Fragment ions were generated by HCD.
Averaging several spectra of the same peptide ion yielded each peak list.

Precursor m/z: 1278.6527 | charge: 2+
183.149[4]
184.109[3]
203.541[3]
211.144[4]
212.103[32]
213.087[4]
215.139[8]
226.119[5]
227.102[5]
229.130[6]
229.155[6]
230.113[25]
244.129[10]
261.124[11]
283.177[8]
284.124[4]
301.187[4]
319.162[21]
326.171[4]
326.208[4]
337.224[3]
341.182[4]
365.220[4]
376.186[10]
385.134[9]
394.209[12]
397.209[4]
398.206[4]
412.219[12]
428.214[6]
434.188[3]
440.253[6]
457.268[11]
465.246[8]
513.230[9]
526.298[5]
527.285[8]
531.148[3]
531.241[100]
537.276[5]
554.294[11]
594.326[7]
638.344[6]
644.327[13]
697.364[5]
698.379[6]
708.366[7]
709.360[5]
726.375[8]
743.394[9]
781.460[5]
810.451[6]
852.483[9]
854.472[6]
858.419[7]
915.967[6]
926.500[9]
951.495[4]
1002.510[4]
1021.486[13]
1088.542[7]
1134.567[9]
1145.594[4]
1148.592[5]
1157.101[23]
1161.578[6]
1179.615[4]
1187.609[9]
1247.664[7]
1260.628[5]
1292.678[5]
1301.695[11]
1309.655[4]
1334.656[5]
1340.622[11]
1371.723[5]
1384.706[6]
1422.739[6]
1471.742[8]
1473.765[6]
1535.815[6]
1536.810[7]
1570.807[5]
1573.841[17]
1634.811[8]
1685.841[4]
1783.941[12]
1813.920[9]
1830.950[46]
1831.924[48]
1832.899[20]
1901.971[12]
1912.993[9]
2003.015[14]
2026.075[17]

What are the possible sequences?
SGVPNVTAPVYSHLIYDVIPDGDK
Probability correct: 0.99

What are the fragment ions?
531.24 is y5; 1831.92 is y16 13C; 1830.95 is y16; 212.10 is PN internal; 1157.10 is y21++; 319.16 is y3; 1832.90 is y16 13C2; 2026.08 is b19; 2003.02 is y18; 644.33 is y6; 1021.49 is y9; 1901.97 is y17; 412.22 is PNVT internal; 554.29 is b6; 244.13 is b3; 743.39 is y7; 513.23 is y5-H2O; 385.13 is PDGD internal; 1813.92 is b17; 1912.99 is b18; 1134.57 is y10; 1634.81 is y14; 726.38 is b8; 1471.74 is y13; 708.37 is b8-H2O; 858.42 is y8; 1247.66 is y11; 1536.81 is b15 13C; 915.97 is y16++; 1535.82 is b15; 1384.71 is y12; 1422.74 is b14; 698.38 is a8; 709.36 is b8-NH3; 697.36 is PVYSHL internal; 526.30 is a6; 1148.59 is y21-NH3++; 226.12 is b3-H2O; 211.14 is IP internal; 326.17 is IPD internal; 951.50 is y17++; 183.15 is IP-CO internal; 1309.66 is b13; 213.09 is PD internal; 341.18 is b4; 434.19 is y4; 184.11 is PN-CO internal

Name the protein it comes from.
Pantothenate kinase (coaA, P0A6I3), residues 165 to 188.